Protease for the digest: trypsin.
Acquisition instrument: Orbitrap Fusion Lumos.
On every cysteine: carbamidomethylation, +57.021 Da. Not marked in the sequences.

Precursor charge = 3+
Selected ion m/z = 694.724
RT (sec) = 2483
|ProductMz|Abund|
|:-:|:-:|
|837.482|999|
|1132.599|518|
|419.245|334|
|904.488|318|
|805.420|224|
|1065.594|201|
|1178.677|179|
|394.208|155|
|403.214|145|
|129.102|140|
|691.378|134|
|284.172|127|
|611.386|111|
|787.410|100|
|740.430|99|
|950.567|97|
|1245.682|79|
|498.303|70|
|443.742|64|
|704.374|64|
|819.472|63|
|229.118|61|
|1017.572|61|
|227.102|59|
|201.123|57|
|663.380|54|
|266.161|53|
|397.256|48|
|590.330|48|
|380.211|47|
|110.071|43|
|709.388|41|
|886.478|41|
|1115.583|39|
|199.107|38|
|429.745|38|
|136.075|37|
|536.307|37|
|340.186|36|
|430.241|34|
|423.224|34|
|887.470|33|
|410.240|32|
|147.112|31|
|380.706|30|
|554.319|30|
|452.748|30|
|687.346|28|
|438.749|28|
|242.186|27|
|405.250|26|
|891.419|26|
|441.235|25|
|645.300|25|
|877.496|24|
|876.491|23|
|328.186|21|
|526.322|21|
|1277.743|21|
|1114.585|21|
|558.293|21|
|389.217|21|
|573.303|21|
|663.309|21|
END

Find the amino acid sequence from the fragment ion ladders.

With m/z 694.724 and charge 3+, the precursor has a neutral mass of 2081.150 Da.

y series read C-terminus first; origin at water plus a proton (19.018):
y1 147.112: +128.094 = K
y2 284.172: +137.060 = H
y3 397.256: +113.084 = L/I
y4 498.303: +101.047 = T
y5 611.386: +113.083 = L/I
y6 740.430: +129.044 = E
y7 837.482: +97.052 = P
y8 950.567: +113.085 = L/I
y9 1065.594: +115.027 = D
y10 1178.677: +113.083 = L/I
y11 1277.743: +99.066 = V
Interval from the last y ion to the full peptide (MH+): 804.41 = an unread stretch

b series (read from the N-terminus; start 1.007, a proton):
b2 242.186: +241.179 = a mass that would fit K + L/I
b3 405.250: +163.064 = Y
b5 590.330: +185.080 = a mass that would fit A + N, or G + Q
b6 704.374: +114.044 = N
b7 805.420: +101.046 = T
b8 904.488: +99.068 = V
b9 1017.572: +113.084 = L/I
b10 1132.599: +115.027 = D
b11 1245.682: +113.083 = L/I

These singly charged ions give only part of the sequence: [gap 241.179]Y[gap 185.080]NTVLDLPELTLHK. Each L may be isoleucine.

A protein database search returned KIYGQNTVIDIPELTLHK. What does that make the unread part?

241.179: KI, 241.179 by calculation
185.080: GQ, 185.080 by calculation
Calculated mass 2081.152 Da; observed 2081.150 Da.

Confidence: 99%
Assignments: 147.112 [y1]; 284.172 [y2]; 397.256 [y3]; 498.303 [y4]; 611.386 [y5]; 740.430 [y6]; 837.482 [y7]; 419.245 [y7++]; 950.567 [y8]; 1065.594 [y9]; 1178.677 [y10]; 1277.743 [y11]; 242.186 [b2]; 405.250 [b3]; 590.330 [b5]; 704.374 [b6]; 805.420 [b7]; 403.214 [b7++]; 904.488 [b8]; 452.748 [b8++]; 1017.572 [b9]; 1132.599 [b10]; 1245.682 [b11]; 129.102 [y1-H2O]; 266.161 [y2-H2O]; 819.472 [y7-H2O]; 410.240 [y7-H2O++]; 573.303 [b5-NH3]; 687.346 [b6-NH3]; 787.410 [b7-H2O]; 394.208 [b7-H2O++]; 886.478 [b8-H2O]; 887.470 [b8-NH3]; 443.742 [b8-H2O++]; 1114.585 [b10-H2O]; 1115.583 [b10-NH3]; 558.293 [b10-NH3++]; 876.491 [a8]; 199.107 [internal PE-CO]; 201.123 [internal TV]; 227.102 [internal PE]; 229.118 [internal ID]; 328.186 [internal VID]; 340.186 [internal IPE]; 441.235 [internal PELT]; 554.319 [internal PELTL]; 691.378 [internal PELTLH]; 110.071 [Imm-H]; 136.075 [Imm-Y]; 877.496 [a8 iso1]